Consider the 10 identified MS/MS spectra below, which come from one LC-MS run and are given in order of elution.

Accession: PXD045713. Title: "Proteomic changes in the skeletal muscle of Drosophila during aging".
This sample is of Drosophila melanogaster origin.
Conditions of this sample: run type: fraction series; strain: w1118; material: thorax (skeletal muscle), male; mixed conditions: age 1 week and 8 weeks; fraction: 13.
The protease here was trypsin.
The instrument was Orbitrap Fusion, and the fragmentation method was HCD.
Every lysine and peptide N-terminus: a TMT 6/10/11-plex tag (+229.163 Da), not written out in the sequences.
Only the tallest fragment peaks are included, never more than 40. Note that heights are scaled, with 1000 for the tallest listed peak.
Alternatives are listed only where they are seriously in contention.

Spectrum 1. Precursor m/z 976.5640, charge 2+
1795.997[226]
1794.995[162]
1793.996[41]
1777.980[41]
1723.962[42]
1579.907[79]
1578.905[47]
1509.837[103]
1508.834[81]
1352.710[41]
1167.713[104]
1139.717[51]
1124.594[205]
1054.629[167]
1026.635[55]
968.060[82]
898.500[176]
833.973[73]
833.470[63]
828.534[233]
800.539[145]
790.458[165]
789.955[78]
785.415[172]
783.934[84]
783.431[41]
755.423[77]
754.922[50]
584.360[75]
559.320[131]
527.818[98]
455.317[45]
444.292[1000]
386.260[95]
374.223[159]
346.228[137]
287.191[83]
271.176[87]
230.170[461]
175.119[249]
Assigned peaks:
m/z 175.119: y1
m/z 230.170: cleaved tag
m/z 271.176: y2-NH3
m/z 287.191: b1
m/z 346.228: a2
m/z 374.223: b2
m/z 444.292: y4
m/z 455.317: internal PK
m/z 559.320: y5
m/z 584.360: b7^2
m/z 754.922: b10^2
m/z 755.423: b10^2+i
m/z 783.431: b11^2
m/z 785.415: y7
m/z 789.955: y12^2
m/z 800.539: a4
m/z 828.534: b4
m/z 833.470: y13^2
m/z 833.973: y13^2+i
m/z 898.500: y8
m/z 968.060: prec-NH3^2
m/z 1026.635: a6
m/z 1054.629: b6
m/z 1124.594: y10
m/z 1139.717: a7
m/z 1167.713: b7
m/z 1508.834: b10
m/z 1509.837: b10+i
m/z 1578.905: y12
m/z 1579.907: y12+i
Candidate peptides:
1. GSPKPEIPEDGVLR - 0.99
Chemical formula: C81[13C]8H148N20[15N]2O26 | Bond coverage: 9 of 13 | Observed mass: 1951.113 Da

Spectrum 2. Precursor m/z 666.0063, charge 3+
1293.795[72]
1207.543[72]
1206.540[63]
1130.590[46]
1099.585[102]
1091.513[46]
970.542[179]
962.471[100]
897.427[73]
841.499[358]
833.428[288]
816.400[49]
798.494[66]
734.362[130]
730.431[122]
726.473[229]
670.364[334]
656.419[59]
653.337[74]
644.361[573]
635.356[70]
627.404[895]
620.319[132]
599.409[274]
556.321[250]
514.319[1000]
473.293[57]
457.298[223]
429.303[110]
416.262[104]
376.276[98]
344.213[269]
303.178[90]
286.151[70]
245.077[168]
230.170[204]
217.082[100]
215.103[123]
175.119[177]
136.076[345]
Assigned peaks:
m/z 136.076: immonium Y
m/z 175.119: y1
m/z 215.103: internal VD
m/z 217.082: internal DE-CO
m/z 230.170: cleaved tag
m/z 245.077: internal DE
m/z 286.151: y2-NH3
m/z 303.178: y2
m/z 344.213: b1
m/z 416.262: y3
m/z 429.303: a2
m/z 457.298: b2
m/z 514.319: b3
m/z 556.321: y5-CH4SO
m/z 599.409: a4
m/z 620.319: y5
m/z 627.404: b4
m/z 670.364: y6-CH4SO
m/z 726.473: b5
m/z 734.362: y6
m/z 833.428: y7-CH4SO
m/z 841.499: b6
m/z 897.427: y7
m/z 962.471: y8-CH4SO
m/z 970.542: b7
m/z 1091.513: y9-CH4SO
m/z 1099.585: b8
m/z 1206.540: y10-CH4SO
m/z 1207.543: y10-CH4SO+i
Candidate peptides:
1. NIGIVDEEYNGM(+15.99)LQR - 0.99
Chemical formula: C82[13C]4H139N22[15N]O29S | Bond coverage: 13 of 14 | Observed mass: 1994.997 Da

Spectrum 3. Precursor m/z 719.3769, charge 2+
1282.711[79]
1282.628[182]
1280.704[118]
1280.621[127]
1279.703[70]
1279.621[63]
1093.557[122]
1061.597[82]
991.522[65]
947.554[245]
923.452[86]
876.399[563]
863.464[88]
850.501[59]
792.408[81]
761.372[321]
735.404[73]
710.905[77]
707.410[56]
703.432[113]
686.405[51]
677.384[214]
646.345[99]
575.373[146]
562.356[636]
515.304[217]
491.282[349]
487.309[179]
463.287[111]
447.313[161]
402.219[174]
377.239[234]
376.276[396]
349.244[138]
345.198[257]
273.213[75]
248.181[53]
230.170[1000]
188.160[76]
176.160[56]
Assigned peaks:
m/z 230.170: cleaved tag
m/z 345.198: b1
m/z 376.276: y1
m/z 402.219: b2
m/z 487.309: a3
m/z 515.304: b3
m/z 562.356: y2
m/z 646.345: b4
m/z 677.384: y3
m/z 761.372: b5
m/z 792.408: y4
m/z 876.399: b6
m/z 923.452: y5
m/z 1093.557: y7
Candidate peptides:
1. DGLMDDWK - 0.99
Chemical formula: C58[13C]8H102N12[15N]2O19S | Bond coverage: 7 of 7 | Observed mass: 1436.739 Da
Likely interfering peptide: FNPFQQAK, 2+, precursor 719.42. Ions: y2 447.313, b2 491.282, y3 575.373, y4 703.432, b4 735.404, y5 850.501, b5 863.464, y6 947.554, b6 991.522, y7 1061.597

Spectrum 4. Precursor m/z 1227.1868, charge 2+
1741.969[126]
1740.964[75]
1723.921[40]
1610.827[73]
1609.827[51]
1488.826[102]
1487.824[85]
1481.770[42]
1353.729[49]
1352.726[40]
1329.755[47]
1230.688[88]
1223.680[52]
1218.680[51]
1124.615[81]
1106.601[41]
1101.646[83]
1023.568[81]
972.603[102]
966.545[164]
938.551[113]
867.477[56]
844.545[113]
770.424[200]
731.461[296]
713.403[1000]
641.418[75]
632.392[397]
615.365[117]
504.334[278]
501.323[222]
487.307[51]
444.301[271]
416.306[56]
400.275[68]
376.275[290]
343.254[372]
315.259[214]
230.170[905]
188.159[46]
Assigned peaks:
m/z 230.170: cleaved tag
m/z 315.259: a1
m/z 343.254: b1
m/z 376.275: y1
m/z 416.306: a2
m/z 444.301: b2
m/z 487.307: y2-NH3
m/z 501.323: b3
m/z 504.334: y2
m/z 615.365: y3-NH3
m/z 632.392: y3
m/z 713.403: b5
m/z 731.461: y4
m/z 770.424: b6
m/z 844.545: y5
m/z 867.477: b7
m/z 938.551: a8
m/z 966.545: b8
m/z 972.603: y6
m/z 1023.568: b9
m/z 1101.646: y7
m/z 1106.601: b10-H2O
m/z 1124.615: b10
m/z 1218.680: prec-NH3^2
m/z 1223.680: b11
m/z 1230.688: y8
m/z 1329.755: y9
m/z 1352.726: b12
m/z 1353.729: b12+i
m/z 1481.770: b13
m/z 1487.824: y11
m/z 1488.826: y11+i
m/z 1609.827: b14
m/z 1610.827: b14+i
m/z 1740.964: y14
m/z 1741.969: y14+i
Candidate peptides:
1. LTGPDGPVGTVEEQIVQQK - 0.99
Chemical formula: C102[13C]8H183N25[15N]2O35 | Bond coverage: 17 of 18 | Observed mass: 2452.359 Da

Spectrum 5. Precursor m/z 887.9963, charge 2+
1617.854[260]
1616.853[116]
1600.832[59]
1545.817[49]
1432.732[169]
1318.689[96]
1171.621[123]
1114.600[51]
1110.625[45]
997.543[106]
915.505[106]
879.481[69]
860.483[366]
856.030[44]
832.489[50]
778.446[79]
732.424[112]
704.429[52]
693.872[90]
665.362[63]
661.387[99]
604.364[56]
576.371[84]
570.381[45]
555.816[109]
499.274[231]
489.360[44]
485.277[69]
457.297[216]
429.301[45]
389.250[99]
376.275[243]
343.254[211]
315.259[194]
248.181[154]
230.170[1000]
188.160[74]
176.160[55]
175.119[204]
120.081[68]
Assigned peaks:
m/z 120.081: immonium F
m/z 175.119: y1
m/z 230.170: cleaved tag
m/z 315.259: a1
m/z 343.254: b1
m/z 389.250: y3
m/z 429.301: a2
m/z 457.297: b2
m/z 499.274: b7^2
m/z 555.816: b8^2
m/z 576.371: a3
m/z 604.364: b3
m/z 661.387: b4
m/z 665.362: y5
m/z 693.872: b10^2
m/z 704.429: a5
m/z 732.424: b5
m/z 778.446: y6
m/z 832.489: a6
m/z 860.483: b6
m/z 879.481: prec-NH3^2
m/z 915.505: y7
m/z 997.543: b7
m/z 1110.625: b8
m/z 1114.600: y9
m/z 1171.621: y10
m/z 1318.689: y11
m/z 1432.732: y12
Candidate peptides:
1. LNFGAQHLFELTR - 0.99
Chemical formula: C79[13C]4H128N21[15N]O21 | Bond coverage: 10 of 12 | Observed mass: 1773.978 Da

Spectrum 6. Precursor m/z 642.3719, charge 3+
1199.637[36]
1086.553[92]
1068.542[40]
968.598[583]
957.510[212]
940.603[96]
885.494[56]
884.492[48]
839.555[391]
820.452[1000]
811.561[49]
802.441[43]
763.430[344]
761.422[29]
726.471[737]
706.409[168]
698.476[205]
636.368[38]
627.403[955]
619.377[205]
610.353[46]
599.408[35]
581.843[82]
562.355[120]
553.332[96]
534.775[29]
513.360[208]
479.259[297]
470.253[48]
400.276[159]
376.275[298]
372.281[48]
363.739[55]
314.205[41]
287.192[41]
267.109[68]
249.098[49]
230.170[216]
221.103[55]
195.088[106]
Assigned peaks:
m/z 195.088: internal HG
m/z 230.170: cleaved tag
m/z 249.098: internal EH-H2O
m/z 267.109: internal EH
m/z 287.192: b1
m/z 372.281: a2
m/z 376.275: y1
m/z 400.276: b2
m/z 470.253: y7-H2O^2
m/z 479.259: y7^2
m/z 513.360: b3
m/z 534.775: y8-H2O^2
m/z 553.332: b8^2
m/z 562.355: y2
m/z 581.843: b9^2
m/z 599.408: a4
m/z 610.353: b10^2
m/z 619.377: y3
m/z 627.403: b4
m/z 636.368: prec-H2O^3
m/z 698.476: a5
m/z 706.409: y4
m/z 726.471: b5
m/z 763.430: y5
m/z 802.441: y6-H2O
m/z 811.561: a6
m/z 820.452: y6
m/z 839.555: b6
m/z 940.603: a7
m/z 957.510: y7
m/z 968.598: b7
m/z 1068.542: y8-H2O
m/z 1086.553: y8
m/z 1199.637: y9
Candidate peptides:
1. GLLNVLEHGGSGWK - 0.99
Chemical formula: C82[13C]8H143N21[15N]2O23 | Bond coverage: 13 of 13 | Observed mass: 1924.094 Da

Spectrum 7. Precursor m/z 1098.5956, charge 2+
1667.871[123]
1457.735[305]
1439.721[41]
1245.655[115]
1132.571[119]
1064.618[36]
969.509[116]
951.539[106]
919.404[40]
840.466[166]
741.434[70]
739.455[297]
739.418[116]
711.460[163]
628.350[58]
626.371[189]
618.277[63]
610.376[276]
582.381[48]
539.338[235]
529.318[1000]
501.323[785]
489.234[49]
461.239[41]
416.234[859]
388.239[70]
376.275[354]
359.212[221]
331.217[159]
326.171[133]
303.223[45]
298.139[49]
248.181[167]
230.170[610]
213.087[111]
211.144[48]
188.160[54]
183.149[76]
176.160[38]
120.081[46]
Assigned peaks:
m/z 183.149: internal IP-CO
m/z 211.144: internal IP
m/z 213.087: internal PD
m/z 230.170: cleaved tag
m/z 326.171: internal IPD
m/z 331.217: a1
m/z 359.212: b1
m/z 376.275: y1
m/z 388.239: a2
m/z 416.234: b2
m/z 489.234: internal PDLY
m/z 501.323: a3
m/z 529.318: b3
m/z 539.338: y2
m/z 610.376: y3
m/z 618.277: internal PDLYE
m/z 626.371: b4
m/z 711.460: a5
m/z 739.418: y4
m/z 739.455: b5
m/z 840.466: y5
m/z 951.539: b7
m/z 969.509: y6
m/z 1064.618: b8
m/z 1132.571: y7
m/z 1245.655: y8
m/z 1439.721: y10-H2O
m/z 1457.735: y10
m/z 1667.871: y12
Candidate peptides:
1. EGIPIPDLYETEAYK - 0.99
Chemical formula: C96[13C]8H160N18[15N]2O31 | Bond coverage: 13 of 14 | Observed mass: 2195.177 Da

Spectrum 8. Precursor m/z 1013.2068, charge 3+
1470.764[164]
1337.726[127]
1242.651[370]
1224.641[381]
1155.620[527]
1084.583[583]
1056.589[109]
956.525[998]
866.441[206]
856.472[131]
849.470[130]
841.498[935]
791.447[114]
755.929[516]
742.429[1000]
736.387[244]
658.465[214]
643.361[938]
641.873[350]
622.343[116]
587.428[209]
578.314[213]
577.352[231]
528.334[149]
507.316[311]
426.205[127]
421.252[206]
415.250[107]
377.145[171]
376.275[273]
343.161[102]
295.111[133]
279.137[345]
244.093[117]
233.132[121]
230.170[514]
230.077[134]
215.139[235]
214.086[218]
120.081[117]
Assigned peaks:
m/z 230.170: cleaved tag
m/z 343.161: internal IND
m/z 376.275: y1
m/z 507.316: y2
m/z 577.352: b7^2
m/z 587.428: b1
m/z 622.343: y3
m/z 641.873: b8^2
m/z 658.465: b2
m/z 736.387: y4
m/z 755.929: b10^2
m/z 791.447: b11^2
m/z 849.470: y5
Candidate peptides:
1. KAPPTAEELDAELDSYINDMK - 0.99
Chemical formula: C125[13C]12H220N27[15N]3O44S | Bond coverage: 11 of 20 | Observed mass: 3036.599 Da

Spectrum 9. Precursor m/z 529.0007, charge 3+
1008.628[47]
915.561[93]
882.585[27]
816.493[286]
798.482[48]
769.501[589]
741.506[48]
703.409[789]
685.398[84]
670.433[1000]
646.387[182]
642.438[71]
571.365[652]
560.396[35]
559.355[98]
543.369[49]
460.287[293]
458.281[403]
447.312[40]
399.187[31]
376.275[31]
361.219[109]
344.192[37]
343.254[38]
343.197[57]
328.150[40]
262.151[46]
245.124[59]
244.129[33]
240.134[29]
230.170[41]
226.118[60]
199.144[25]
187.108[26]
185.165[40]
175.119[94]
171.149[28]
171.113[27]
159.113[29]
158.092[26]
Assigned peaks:
m/z 158.092: y1-NH3
m/z 159.113: internal SV-CO
m/z 171.113: internal IG
m/z 171.149: internal VV-CO
m/z 175.119: y1
m/z 187.108: internal SV
m/z 199.144: internal VV
m/z 226.118: internal GSV-H2O
m/z 230.170: cleaved tag
m/z 244.129: internal GSV
m/z 245.124: y2-NH3
m/z 262.151: y2
m/z 343.197: internal GSVV
m/z 343.254: b1
m/z 344.192: y3-NH3
m/z 361.219: y3
m/z 458.281: b2
m/z 460.287: y4
m/z 543.369: a3
m/z 559.355: y5
m/z 571.365: b3
m/z 642.438: a4
m/z 646.387: y6
m/z 670.433: b4
m/z 685.398: y7-H2O
m/z 703.409: y7
m/z 741.506: a5
m/z 769.501: b5
m/z 798.482: y8-H2O
m/z 816.493: y8
m/z 882.585: b6
m/z 915.561: y9
m/z 1008.628: b8-H2O
Candidate peptides:
1. LDIVVIGSVVVSR - 0.99
Chemical formula: C69[13C]4H130N17[15N]O20 | Bond coverage: 12 of 12 | Observed mass: 1583.980 Da

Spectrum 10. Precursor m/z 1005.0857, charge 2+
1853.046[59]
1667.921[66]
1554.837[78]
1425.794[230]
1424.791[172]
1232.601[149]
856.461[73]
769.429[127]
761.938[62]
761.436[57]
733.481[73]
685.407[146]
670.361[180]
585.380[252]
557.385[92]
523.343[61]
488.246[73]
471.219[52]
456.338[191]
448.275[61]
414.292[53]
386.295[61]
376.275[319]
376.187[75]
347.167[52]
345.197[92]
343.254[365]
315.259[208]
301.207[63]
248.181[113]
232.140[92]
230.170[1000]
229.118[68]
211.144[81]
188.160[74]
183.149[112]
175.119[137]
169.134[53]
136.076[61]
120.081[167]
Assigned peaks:
m/z 175.119: y1
m/z 230.170: cleaved tag
m/z 315.259: a1
m/z 343.254: b1
m/z 456.338: b2
m/z 471.219: y4-NH3
m/z 488.246: y4
m/z 557.385: a3
m/z 585.380: b3
m/z 1424.791: y13
m/z 1425.794: y13+i
Candidate peptides:
1. LLEPIMALQIVAPSER - 0.90
Chemical formula: C88[13C]4H158N21[15N]O25S | Bond coverage: 5 of 15 | Observed mass: 2008.157 Da